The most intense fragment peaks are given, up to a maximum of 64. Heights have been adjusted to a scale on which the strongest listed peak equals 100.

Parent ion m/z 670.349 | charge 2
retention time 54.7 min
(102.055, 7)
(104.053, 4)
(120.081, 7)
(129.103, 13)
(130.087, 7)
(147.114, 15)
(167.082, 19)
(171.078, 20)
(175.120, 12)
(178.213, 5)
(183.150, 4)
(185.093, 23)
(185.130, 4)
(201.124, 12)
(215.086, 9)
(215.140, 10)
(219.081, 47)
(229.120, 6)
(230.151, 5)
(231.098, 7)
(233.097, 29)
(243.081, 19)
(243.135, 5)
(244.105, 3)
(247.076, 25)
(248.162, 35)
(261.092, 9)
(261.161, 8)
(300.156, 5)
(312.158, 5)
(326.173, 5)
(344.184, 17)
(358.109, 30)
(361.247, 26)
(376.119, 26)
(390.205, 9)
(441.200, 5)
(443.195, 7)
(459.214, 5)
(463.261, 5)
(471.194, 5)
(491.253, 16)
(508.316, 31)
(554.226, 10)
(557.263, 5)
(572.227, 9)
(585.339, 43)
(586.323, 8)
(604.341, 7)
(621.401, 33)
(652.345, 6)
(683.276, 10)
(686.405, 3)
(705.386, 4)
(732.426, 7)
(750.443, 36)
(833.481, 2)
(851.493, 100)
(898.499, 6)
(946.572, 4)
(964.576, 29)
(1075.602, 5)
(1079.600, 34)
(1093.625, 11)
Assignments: 102.055 is immonium E; 104.053 is immonium M; 120.081 is immonium F; 129.103 is y_1-H2O; 130.087 is y_1-NH3; 147.114 is y_1; 215.140 is int. LT; 219.081 is a_2; 230.151 is y_2-H2O; 231.098 is int. TE; 243.135 is int. EL; 247.076 is b_2; 248.162 is y_2; 261.161 is int. LF; 326.173 is int. ELT-H2O; 344.184 is int. ELT; 358.109 is b_3-H2O; 361.247 is y_3; 376.119 is b_3; 390.205 is int. ELF; 459.214 is int. DELT; 471.194 is b_4-H2O; 491.253 is int. TELF; 508.316 is y_4; 621.401 is y_5; 750.443 is y_6; 833.481 is y_7-H2O; 851.493 is y_7; 946.572 is y_8-H2O; 964.576 is y_8; 1075.602 is y_9-H2O; 1093.625 is y_9
Proposed peptide: MDELTELFITK (secure)
Modifications: none
Elemental formula: C60H98N12O20S
Calculated mass: 1338.6741 Da
Cleavages seen: 9 of 10
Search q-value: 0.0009
Measured neutral mass: 1338.683 Da
Peptide ends: one end was not made by the enzyme
Residues whose order the peaks leave open: M1-D2

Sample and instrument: Sample conditions: run type: standard; material: synthetic tryptic peptide pool. MS2 spectra: HCD, acquired on Orbitrap Fusion ETD. These are synthetic peptides, not a digest.